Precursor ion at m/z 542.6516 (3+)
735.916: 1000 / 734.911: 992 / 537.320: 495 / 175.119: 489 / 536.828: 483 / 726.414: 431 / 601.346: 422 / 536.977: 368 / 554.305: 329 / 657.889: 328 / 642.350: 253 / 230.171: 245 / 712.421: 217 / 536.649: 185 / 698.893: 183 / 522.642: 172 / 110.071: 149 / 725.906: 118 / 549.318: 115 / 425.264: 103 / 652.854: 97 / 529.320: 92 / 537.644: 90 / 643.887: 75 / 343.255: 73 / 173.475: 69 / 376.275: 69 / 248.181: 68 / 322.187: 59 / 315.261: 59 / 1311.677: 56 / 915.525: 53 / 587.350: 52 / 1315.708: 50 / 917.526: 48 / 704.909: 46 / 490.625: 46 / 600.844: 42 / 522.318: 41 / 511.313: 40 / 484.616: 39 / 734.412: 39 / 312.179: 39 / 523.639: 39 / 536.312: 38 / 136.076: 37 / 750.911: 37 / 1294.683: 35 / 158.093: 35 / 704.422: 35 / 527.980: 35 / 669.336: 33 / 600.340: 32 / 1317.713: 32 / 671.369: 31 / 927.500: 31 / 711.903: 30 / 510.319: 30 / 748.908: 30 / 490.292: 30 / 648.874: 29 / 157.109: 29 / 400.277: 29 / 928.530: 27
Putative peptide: (tmt)-IGEAK(tmt)DELHR [99%]
Elemental formula: C65[13C]8H122N18[15N]2O21; Precursor error: +1.7 ppm; Intensity explained: 48%; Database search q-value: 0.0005; Observed mass: 1624.933 Da
Identified fragments:
- 110.07: immonium H
- 157.11: y(1)-H2O
- 158.09: y(1)-NH3
- 175.12: y(1)
- 230.17: cleaved tag
- 312.18: y(2)
- 315.26: a(1)
- 343.26: b(1)
- 400.28: b(2)
- 425.26: y(3)
- 511.31: b(3)-H2O
- 529.32: b(3)
- 536.65: precursor-H2O^3+
- 536.83: b(6)^2+
- 536.98: precursor-NH3^3+
- 549.32: y(7)^2+
- 554.31: y(4)
- 601.35: b(7)^2+
- 642.35: y(9)^2+
- 657.89: b(8)^2+
- 669.34: y(5)
- 726.41: b(9)^2+

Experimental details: Taxon: Chlamydomonas reinhardtii. Sample details: material: extracellular vesicles from culture medium. Peptides were generated by digestion with trypsin. Run on Orbitrap Fusion, fragmented with HCD.